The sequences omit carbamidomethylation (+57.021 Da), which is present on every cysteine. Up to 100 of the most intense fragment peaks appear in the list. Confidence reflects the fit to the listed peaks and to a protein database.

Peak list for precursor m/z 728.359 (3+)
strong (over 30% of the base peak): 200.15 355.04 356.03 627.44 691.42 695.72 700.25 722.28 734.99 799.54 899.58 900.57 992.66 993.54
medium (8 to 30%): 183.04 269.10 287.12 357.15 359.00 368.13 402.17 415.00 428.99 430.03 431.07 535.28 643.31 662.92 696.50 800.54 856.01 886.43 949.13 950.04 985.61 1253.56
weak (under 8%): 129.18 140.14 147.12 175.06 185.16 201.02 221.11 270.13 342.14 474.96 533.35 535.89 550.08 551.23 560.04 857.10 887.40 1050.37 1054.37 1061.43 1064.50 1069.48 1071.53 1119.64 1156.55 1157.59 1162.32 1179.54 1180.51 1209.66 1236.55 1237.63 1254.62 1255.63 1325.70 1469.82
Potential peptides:
* AQSVSLEGSAPSPSPTHTHHR	secure, 99%
PTMs: none; Chemical formula: C91H143N31O32; Monoisotopic mass: 2182.0515 Da; Explained intensity: 45%; Backbone bonds with an ion: 11 of 20; Organism: Mus musculus; Precursor neutral mass: 2182.055 Da; Order not shown by the fragments: A1-Q2, G8-S9, P13-H20
Matched peaks:
y1	175.06
b2-NH3	183.04
b2	200.15
b3-H2O	269.10
b3	287.12
b4-H2O	368.13
y9++	535.28
y11++	627.44
y12++	662.92
precursor-H2O+++	722.28
y14++	734.99
y15++	799.54
y16++	856.01
y17++	899.58
y18++	949.13
y19++	992.66
y9	1069.48
y10	1156.55
y10 M+1	1157.59
y11	1253.56
y11 M+1	1254.62

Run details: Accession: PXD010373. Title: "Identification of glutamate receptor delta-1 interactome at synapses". Organism(s): Mus musculus. Experimental condition: strain: Swiss; material: brain synaptic membrane fraction; time: postnatal day 15; extract: immunoprecipitation, on-bead tryptic digest. Cleavage enzyme: trypsin. Note that the data were acquired on Orbitrap Fusion Lumos with HCD fragmentation. Fragment masses are of low resolution, good to about 0.5 m/z.